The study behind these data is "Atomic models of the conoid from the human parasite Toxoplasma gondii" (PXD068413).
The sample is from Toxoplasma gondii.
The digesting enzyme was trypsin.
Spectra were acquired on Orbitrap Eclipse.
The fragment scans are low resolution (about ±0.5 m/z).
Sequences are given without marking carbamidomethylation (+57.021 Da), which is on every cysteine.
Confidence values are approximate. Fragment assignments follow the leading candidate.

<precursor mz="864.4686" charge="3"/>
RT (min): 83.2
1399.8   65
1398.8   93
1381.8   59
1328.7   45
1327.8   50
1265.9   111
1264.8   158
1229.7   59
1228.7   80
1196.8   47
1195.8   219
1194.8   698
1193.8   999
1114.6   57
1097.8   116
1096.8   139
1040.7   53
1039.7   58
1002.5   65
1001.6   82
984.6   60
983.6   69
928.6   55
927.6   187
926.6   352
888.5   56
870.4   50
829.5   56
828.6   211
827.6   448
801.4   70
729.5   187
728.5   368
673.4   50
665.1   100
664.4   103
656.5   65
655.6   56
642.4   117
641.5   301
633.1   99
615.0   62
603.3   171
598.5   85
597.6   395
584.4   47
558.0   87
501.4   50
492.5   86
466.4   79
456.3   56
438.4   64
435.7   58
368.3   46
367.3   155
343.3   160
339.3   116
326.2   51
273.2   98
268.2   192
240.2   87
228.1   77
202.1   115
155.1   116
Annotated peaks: 343.3 (y3 +PAR) | 456.3 (y4 +L) | 584.4 (y5 +Q) | 641.5 (y6 +G) | 728.5 (y7 +S) | 827.6 (y8 +V) | 926.6 (y9 +V) | 1039.7 (y10 +I) | 1096.8 (y11 +G) | 1193.8 (y12 +P) | 597.6 (y12(2+)) | 1264.8 (y13 +A) | 633.1 (y13(2+)) | 202.1 (b2 +NS) | 273.2 (b3 +A) | 673.4 (b7) | 801.4 (b8 +Q) | 888.5 (b9 +S) | 1001.6 (b10 +L) | 1114.6 (b11 +L) | 558.0 (b11(2+)) | 1228.7 (b12 +N) | 1327.8 (b13 +V) | 664.4 (b13(2+)) | 1398.8 (b14 +A) | 228.1 (y2-H2O) | 326.2 (y3-NH3) | 438.4 (y4-H2O) | 870.4 (b9-H2O) | 983.6 (b10-H2O) | 655.6 (b13-H2O(2+)) | 1381.8 (b14-NH3) | 642.4 (y6 13C) | 729.5 (y7 13C) | 828.6 (y8 13C) | 927.6 (y9 13C) | 1002.5 (b10 13C) | 1097.8 (y11 13C) | 1194.8 (y12 13C) | 1229.7 (b12 13C) | 1265.9 (y13 13C) | 1328.7 (b13 13C) | 1399.8 (b14 13C)
Potential peptides: {"NSASQGQQSLLNVAPGIVVSGQLPAR": 0.99}
Mods: none | Elemental formula: C110H187N35O37 | Calculated monoisotopic mass: 2590.3827 Da | Precursor mass error: +0.5 ppm | Matched intensity: 78% | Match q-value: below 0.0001 | Source protein: Uncharacterized protein (TGME49_226990, S8EXS4) | Residues: 70-95 | Taxon: Toxoplasma gondii | Precursor neutral mass: 2590.384 Da | Stretches of unproven order: N1-S2, S4-Q7, P24-R26